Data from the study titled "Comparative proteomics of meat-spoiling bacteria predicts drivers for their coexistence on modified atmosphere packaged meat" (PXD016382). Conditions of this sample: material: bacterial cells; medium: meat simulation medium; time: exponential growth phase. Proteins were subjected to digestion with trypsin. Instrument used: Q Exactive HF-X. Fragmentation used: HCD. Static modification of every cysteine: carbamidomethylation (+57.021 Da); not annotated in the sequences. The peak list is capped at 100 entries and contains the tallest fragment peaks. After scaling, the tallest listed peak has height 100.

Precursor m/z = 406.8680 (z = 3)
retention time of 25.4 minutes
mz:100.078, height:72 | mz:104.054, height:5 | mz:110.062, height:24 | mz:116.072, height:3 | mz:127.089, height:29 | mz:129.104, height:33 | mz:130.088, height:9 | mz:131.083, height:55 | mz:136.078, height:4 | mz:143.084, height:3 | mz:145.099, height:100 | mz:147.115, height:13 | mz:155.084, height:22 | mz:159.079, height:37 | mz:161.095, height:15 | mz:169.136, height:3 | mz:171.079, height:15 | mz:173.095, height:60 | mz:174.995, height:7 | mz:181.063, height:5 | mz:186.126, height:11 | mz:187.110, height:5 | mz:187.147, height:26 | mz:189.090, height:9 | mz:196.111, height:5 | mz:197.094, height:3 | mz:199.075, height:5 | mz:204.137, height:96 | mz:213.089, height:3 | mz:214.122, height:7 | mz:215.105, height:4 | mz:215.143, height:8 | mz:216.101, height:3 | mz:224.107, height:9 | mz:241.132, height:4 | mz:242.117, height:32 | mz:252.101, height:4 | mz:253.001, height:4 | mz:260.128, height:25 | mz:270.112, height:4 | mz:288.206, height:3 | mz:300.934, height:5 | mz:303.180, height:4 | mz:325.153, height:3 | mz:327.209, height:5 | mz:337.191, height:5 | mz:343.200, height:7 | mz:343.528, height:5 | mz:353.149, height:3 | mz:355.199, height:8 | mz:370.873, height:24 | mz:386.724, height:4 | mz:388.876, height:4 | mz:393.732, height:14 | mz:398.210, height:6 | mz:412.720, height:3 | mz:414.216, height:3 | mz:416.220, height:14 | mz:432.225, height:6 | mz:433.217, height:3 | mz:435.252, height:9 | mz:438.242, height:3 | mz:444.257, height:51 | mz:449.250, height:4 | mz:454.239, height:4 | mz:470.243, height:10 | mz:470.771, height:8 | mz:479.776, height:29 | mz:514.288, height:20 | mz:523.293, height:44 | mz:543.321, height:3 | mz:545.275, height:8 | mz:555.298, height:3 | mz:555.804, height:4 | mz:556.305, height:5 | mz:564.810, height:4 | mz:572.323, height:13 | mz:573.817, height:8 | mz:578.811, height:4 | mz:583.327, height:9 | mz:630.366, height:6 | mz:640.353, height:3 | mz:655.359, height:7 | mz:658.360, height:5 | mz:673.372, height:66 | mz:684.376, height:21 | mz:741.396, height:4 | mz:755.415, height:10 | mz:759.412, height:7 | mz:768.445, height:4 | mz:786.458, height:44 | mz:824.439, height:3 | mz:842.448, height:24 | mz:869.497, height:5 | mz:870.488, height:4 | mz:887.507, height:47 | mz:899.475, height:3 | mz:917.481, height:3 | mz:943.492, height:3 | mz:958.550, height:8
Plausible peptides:
#1 ATEPM[Oxidation]TQAPTR 90%
Molecular formula: C49H83N15O19S; Error: +9.1 ppm; Cleavages seen: 4 of 10; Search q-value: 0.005; Protein match: Aspartate--tRNA ligase (aspS, A0AB35G123); Position in protein: 562-572; Species: Leuconostoc gelidum; Measured neutral mass: 1217.582 Da; Order not fixed by the main ion series: A1-T2, E3-M5, A8-R11
Fragment annotation:
104.054: M immonium
145.099: a2+
155.084: b2-H2O+
173.095: b2+
214.122: y4-NH3++
337.191: y6++
398.210: int. TQAP
444.257: y4+
555.298: y5-NH3+
572.323: y5+
655.359: y6-H2O+
673.372: y6+
Probably co-isolated: ATSATLTRPDGK, charge 3, m/z 406.56; its peaks: y1+ 147.115, y2+ 204.137, b3+ 260.128, y4+ 416.220, y7+ 786.458, y8+ 887.507, y9+ 958.550